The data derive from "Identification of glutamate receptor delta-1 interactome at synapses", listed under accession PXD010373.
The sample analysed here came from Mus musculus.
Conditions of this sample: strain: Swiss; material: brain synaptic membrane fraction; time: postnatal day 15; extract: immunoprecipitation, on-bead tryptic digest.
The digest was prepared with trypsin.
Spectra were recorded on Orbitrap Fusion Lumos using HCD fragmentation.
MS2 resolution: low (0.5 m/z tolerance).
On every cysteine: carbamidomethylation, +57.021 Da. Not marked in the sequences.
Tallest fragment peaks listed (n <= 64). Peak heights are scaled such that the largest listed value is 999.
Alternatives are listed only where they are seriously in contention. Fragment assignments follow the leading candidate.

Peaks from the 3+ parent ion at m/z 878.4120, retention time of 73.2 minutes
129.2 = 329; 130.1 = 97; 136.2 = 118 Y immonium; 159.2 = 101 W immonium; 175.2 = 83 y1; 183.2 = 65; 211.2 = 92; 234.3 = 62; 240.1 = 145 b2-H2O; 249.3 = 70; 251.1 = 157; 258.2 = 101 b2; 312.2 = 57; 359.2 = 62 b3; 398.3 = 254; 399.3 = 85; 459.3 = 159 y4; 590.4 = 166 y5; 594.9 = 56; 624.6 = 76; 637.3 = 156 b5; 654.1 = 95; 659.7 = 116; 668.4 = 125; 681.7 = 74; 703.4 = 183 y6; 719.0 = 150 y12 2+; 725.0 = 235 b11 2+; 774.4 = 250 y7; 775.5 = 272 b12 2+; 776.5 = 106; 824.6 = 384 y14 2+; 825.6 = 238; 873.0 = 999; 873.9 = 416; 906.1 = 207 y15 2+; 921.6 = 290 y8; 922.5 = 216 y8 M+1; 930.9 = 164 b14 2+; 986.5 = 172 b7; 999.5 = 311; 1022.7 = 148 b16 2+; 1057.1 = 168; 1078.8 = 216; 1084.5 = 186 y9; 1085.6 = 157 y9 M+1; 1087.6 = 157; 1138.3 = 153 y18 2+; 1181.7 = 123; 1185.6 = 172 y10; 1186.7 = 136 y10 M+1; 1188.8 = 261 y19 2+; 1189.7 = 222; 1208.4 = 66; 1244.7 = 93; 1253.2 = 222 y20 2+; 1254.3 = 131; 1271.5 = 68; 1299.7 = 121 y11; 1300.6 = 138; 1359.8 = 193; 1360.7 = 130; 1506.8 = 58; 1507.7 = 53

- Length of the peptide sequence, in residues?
  Length: 21 residues.

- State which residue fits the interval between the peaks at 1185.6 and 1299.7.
  Gap: 114.1 | Match: asparagine (N) | Residue mass: 114.0

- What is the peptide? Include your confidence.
  KETYDWYPNHNTYFALMGNLR (confidence 99%)

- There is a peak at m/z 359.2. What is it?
  Peak m/z 359.2 -> b3: the first 3 residues (KET), charge 1+.

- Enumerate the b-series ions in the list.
  b2, b3, b5, b7, b11, b12, b14 and b16.

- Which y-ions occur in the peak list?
  y1, y4, y5, y6, y7, y8, y9, y10, y11, y12, y14, y15, y18, y19 and y20.

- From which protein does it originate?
  Small ribosomal subunit protein mS33 (Mrps33, Q9D2R8), residues 46 to 66.